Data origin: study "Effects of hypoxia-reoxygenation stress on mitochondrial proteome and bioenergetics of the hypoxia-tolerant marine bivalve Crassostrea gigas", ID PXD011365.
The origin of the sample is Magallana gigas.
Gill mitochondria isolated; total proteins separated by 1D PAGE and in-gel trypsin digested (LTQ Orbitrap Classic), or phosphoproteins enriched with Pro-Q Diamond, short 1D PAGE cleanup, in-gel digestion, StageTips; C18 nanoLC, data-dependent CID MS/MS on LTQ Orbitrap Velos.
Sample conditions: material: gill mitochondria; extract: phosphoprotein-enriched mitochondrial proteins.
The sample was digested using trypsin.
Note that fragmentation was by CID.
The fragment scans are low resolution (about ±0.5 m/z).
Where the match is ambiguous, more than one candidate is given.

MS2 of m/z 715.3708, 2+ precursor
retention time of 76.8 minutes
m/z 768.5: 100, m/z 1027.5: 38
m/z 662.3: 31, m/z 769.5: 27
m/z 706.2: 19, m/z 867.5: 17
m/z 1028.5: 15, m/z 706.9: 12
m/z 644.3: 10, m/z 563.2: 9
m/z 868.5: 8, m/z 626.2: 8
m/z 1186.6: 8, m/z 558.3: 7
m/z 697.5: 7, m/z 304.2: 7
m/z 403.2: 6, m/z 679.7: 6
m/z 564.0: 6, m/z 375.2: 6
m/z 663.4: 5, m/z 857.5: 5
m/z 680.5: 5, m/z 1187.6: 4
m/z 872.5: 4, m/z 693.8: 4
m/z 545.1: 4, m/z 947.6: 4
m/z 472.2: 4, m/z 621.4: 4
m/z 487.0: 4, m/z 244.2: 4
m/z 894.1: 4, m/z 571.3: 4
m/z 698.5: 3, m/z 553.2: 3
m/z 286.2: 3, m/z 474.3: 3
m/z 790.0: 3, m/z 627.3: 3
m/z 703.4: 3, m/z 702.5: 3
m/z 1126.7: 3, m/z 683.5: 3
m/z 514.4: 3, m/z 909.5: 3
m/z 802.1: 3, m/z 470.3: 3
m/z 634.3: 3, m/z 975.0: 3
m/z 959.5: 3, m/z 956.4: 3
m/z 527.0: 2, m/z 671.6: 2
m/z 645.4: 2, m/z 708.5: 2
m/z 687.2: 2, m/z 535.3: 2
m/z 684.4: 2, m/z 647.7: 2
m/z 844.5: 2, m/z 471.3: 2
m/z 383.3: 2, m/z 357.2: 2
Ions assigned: 244.2 -> y2; 357.2 -> y3; 471.3 -> y4; 558.3 -> y5; 768.5 -> y7; 867.5 -> y8; 1027.5 -> y9; 1126.7 -> y10; 621.4 -> y11++; 304.2 -> b3; 403.2 -> b4; 563.2 -> b5; 662.3 -> b6; 872.5 -> b8; 959.5 -> b9; 1186.6 -> b11; 286.2 -> b3-H2O; 644.3 -> b6-H2O; 375.2 -> a4; 535.3 -> a5; 634.3 -> a6; 706.2 -> parent-H2O++; 645.4 -> b6-H2O iso1; 663.4 -> b6 iso1; 769.5 -> y7 iso1; 868.5 -> y8 iso1; 1028.5 -> y9 iso1; 1187.6 -> b11 iso1
Best match: STDVC[+57.0215]VPISNLPK - confident, 99%
Modifications: carbamidomethylation on C5; Monoisotopic mass: 1428.7283 Da; Error: -0.9 ppm; Explained intensity: 72%; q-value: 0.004; Measured neutral mass: 1428.727 Da; Cleavage: one end was not made by the enzyme; Stretches of unproven order: S1-T2, P7-I8, P12-K13